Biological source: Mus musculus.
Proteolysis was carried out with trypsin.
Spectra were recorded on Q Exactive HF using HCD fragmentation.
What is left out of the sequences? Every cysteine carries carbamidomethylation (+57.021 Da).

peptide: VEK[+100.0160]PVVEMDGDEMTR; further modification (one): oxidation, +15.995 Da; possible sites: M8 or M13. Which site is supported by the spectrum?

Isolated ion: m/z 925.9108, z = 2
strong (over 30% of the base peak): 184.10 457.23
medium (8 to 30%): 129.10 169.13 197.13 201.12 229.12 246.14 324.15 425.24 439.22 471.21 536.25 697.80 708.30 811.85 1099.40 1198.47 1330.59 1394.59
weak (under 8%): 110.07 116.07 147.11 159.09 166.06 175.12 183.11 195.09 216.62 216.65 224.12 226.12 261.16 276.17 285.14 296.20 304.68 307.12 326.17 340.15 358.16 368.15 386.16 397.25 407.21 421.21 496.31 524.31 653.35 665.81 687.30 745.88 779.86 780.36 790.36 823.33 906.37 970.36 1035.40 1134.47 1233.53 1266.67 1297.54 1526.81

y4+ at 536.25, y6+ at 708.30 and y7+ at 823.33 can be matched with the modification on M8, but not with it on M13. Result: site M8, VEK[+100.0160]PVVEM[+15.9949]DGDEMTR.

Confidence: very strong, 99%
Interpreted peaks:
y1+	175.12
a2+	201.12
b2+	229.12
y2+	276.17
internal PVV	296.20
y3+	407.21
internal K[+100.0160]PV	425.24
b3-H2O+	439.22
b3+	457.23
internal K[+100.0160]PVV	524.31
y4+	536.25
b5+	653.35
y12-CH4SO++	665.81
internal PVVEM[+15.9949]D	687.30
y12++	697.80
y6+	708.30
y13-CH4SO++	779.86
y13-CH4SO++ iso1	780.36
y13++	811.85
y7+	823.33
y8-CH4SO+	906.37
y8+	970.36
y9-CH4SO+	1035.40
y9+	1099.40
y10-CH4SO+	1134.47
y10+	1198.47
y11+	1297.54
y12-CH4SO+	1330.59
y12+	1394.59